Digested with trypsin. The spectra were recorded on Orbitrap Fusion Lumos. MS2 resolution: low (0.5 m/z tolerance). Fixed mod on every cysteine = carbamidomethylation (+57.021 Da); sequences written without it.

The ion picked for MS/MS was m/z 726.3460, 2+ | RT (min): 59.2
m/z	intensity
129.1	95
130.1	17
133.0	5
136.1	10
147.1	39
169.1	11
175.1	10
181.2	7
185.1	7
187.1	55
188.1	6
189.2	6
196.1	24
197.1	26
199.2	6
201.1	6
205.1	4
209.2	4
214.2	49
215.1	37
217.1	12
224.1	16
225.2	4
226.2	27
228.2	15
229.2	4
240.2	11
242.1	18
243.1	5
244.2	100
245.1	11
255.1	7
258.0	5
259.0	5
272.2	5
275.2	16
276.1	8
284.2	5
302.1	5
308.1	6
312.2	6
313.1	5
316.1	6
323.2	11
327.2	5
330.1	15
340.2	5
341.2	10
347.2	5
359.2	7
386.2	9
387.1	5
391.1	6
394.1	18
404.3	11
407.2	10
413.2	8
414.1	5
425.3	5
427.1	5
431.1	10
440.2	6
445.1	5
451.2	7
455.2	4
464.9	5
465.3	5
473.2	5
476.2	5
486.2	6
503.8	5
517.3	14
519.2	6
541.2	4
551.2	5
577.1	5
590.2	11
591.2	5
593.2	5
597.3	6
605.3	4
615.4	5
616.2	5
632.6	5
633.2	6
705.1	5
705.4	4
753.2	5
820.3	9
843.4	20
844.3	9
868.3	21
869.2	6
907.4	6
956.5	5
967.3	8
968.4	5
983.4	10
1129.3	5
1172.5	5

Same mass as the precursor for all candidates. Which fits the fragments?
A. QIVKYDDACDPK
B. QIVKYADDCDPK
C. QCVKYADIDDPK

Candidate A: QIVKYDDACDPK. Number of matched b and y ions: 12 for A, 10 for B and 4 for C.

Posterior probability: 0.99
Matched peaks: 129.1: y1-H2O+; 136.1: imm Y; 147.1: y1+; 214.2: a2+; 224.1: b2-H2O+; 226.2: y2-H2O+; 242.1: b2+; 244.2: y2+; 323.2: b3-H2O+; 341.2: b3+; 359.2: y3+; 451.2: b4-H2O+; 519.2: y4+; 590.2: y5+; 591.2: y5+ M+1; 615.4: b5-NH3+; 705.4: y6+; 820.3: y7+; 983.4: y8+